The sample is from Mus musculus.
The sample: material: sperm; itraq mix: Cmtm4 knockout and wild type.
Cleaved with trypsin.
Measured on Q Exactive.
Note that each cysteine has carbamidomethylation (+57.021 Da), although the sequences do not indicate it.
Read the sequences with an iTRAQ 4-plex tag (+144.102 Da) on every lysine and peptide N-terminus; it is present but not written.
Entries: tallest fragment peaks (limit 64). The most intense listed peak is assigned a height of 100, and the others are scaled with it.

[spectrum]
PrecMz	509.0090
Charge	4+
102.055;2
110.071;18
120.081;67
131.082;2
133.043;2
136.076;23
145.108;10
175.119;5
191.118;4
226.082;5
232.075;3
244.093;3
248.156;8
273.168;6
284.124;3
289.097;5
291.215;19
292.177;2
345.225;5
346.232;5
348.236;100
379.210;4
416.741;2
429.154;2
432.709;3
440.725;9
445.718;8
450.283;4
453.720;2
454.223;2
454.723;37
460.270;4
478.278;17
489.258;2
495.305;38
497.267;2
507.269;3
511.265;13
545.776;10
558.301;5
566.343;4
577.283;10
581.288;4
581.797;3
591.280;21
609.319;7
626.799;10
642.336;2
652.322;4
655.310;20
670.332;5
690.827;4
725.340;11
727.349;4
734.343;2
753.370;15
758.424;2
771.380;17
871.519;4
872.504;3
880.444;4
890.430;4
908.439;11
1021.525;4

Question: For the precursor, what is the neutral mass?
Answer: Result 2032.007 Da; calc: (m/z − 1.00728) × 4.

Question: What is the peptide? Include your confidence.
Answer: QFSYTHICAGASAFGK
Probability: 99%

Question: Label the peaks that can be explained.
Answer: 110.071 immonium H, 120.081 immonium F, 133.043 immonium C(cam), 136.076 immonium Y, 145.108 intact tag, 232.075 CA internal, 248.156 y3(2+), 273.168 b1, 289.097 CAG internal, 291.215 y1, 348.236 y2, 445.718 b6-H2O(2+), 454.723 b6(2+), 478.278 y3-NH3, 489.258 b3-H2O, 495.305 y3, 507.269 b3, 511.265 b7(2+), 566.343 y4, 591.280 b8(2+), 626.799 b9(2+), 642.336 a4, 652.322 b4-H2O, 655.310 b10(2+), 670.332 b4, 690.827 b11(2+), 725.340 b12-H2O(2+), 734.343 b12(2+), 753.370 b5-H2O, 771.380 b5, 880.444 a6, 890.430 b6-H2O, 908.439 b6, 1021.525 b7

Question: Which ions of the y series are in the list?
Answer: y1, y2, y3 and y4.

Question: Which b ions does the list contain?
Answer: b1, b3, b4, b5, b6, b7, b8, b9, b10, b11 and b12.

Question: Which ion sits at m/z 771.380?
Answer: At m/z 771.380: b5, corresponding to the first 5 residues (QFSYT), charge 1+.

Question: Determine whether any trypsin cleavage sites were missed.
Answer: None.